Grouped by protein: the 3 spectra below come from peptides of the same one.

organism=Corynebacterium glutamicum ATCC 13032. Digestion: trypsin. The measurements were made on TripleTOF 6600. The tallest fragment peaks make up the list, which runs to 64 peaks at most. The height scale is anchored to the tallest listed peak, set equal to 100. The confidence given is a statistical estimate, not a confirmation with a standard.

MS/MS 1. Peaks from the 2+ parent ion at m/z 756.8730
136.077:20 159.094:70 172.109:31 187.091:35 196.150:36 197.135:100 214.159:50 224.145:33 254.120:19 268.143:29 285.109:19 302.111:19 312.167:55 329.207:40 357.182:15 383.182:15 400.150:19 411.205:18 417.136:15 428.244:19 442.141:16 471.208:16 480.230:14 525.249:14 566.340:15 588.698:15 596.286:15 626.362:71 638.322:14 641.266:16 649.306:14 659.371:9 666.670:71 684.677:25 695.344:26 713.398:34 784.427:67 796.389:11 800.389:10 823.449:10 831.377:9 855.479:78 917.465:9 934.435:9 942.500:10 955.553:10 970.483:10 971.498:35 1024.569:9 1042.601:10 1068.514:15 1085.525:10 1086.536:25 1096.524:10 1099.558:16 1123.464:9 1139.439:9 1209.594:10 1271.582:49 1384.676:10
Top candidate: QLWDDAASPSLPGR, 99%
Ion assignments: y9 (855.479); y6 (626.362); imm. W (159.094); y8 (784.427); y3-NH3 (312.167); y12 (1271.582); y7 (713.398); y9++ (428.244); b3-NH3 (411.205); b5-NH3 (641.266); y11-NH3 (1068.514); b4-H2O (525.249); y10 (970.483); y11 (1085.525); y13 (1384.676)

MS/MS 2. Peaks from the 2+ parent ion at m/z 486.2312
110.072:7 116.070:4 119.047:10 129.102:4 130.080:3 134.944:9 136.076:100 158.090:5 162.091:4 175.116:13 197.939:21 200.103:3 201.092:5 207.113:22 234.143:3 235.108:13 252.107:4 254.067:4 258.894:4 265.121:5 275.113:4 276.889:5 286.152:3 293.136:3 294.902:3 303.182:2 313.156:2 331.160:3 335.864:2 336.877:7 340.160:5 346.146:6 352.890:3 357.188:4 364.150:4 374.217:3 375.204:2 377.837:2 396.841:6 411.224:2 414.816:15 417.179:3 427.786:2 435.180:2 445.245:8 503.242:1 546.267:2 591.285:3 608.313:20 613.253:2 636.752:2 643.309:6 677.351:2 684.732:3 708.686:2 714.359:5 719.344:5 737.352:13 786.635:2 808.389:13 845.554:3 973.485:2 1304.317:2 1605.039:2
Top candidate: YAEYAAQR, 99%
Ion assignments: imm. Y (136.076); a2 (207.113); y5 (608.313); y7 (808.389); b2 (235.108); y6 (737.352); y1 (175.116); y4 (445.245); b3-H2O (346.146); y1-NH3 (158.090); y6-H2O (719.344); b3 (364.150); y3-NH3 (357.188); y2-NH3 (286.152); internal AQ (200.103); y5-NH3 (591.285); y3 (374.217); y2 (303.182)

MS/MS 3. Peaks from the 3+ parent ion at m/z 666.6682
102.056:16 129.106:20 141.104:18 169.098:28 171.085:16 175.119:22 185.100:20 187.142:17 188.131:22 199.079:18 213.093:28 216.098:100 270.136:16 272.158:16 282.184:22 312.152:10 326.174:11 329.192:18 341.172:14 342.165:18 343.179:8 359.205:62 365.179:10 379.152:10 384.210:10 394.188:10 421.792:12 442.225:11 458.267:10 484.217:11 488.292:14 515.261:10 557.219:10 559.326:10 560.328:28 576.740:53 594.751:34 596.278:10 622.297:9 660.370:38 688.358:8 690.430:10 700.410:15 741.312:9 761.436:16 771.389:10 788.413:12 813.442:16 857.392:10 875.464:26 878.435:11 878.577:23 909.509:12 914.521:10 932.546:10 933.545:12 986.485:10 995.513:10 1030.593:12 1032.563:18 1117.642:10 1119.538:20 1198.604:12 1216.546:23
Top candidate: TNVPALWPDESQTTVPSR, 99%
Ion assignments: b2 (216.098); y3 (359.205); y6 (660.370); y8 (875.464); y1 (175.119); internal PAL (282.184); y10 (1119.538); imm. E (102.056); y7 (788.413); y5 (559.326); y4 (458.267); y9-H2O (986.485); internal PDESQ (557.219); y7-NH3 (771.389)

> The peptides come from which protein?
Tubulin-like protein (Cgl2723, Q8NM57).

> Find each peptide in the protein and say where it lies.
YAEYAAQR (372-379), TNVPALWPDESQTTVPSR (647-664), QLWDDAASPSLPGR (1042-1055).

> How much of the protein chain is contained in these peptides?
Coverage: 40 of 1197 residues, 3%.